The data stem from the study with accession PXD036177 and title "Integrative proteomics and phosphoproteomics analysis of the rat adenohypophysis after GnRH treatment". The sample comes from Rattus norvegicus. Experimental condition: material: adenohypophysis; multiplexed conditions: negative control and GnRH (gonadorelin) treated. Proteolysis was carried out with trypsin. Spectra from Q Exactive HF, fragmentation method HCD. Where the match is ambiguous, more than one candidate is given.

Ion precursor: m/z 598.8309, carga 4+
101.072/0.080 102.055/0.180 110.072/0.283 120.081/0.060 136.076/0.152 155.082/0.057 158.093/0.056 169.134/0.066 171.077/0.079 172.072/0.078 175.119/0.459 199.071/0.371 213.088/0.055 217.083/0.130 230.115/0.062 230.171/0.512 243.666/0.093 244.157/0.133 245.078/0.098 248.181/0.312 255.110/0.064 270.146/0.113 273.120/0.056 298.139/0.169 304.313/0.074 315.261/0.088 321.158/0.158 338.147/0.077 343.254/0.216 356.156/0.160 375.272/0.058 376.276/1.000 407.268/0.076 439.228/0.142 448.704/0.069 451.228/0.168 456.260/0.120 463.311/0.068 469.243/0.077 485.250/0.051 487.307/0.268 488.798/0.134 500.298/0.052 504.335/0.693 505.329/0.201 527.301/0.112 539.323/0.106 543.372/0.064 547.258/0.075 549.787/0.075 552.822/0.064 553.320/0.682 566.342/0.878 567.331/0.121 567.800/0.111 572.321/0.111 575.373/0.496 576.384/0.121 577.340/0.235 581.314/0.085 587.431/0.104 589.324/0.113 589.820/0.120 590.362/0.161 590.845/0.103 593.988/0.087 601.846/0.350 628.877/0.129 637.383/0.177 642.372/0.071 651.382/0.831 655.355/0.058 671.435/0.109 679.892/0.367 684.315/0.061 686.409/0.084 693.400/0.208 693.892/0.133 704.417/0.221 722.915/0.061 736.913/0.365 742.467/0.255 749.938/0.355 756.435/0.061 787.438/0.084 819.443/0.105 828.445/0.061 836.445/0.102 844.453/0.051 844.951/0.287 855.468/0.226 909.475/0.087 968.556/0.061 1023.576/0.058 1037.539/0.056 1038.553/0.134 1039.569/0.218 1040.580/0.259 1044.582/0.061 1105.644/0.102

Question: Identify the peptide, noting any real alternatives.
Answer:
#1 (tmt)-K(tmt)PEYEPVGNTDEAQK(tmt) 0.99

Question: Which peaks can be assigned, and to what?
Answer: y1 (376.28), y2 (504.34), y3 (575.37), y4 (704.42), y5 (819.44), b1 (587.43), b3^2+ (407.27), b4^2+ (488.80), b5^2+ (553.32), b6^2+ (601.85), b7^2+ (651.38), b8^2+ (679.89), b9^2+ (736.91), b10^2+ (787.44), b11^2+ (844.95), b12^2+ (909.48), y2-NH3 (487.31), y2-NH3^2+ (244.16), y4-H2O (686.41), b7-H2O^2+ (642.37), b11-NH3^2+ (836.45), internal GNT-H2O (255.11), internal GNT (273.12), internal PVGNT (469.24), imm. Q (101.07), imm. E (102.06), imm. Y (136.08), tag ion (230.17)
Probably mixed in: (tmt)-LTVQAPPSR [z=2] - y1 (175.12), y4 (456.26), b3 (543.37), y6 (655.36), b4 (671.44), b5 (742.47), y8 (855.47)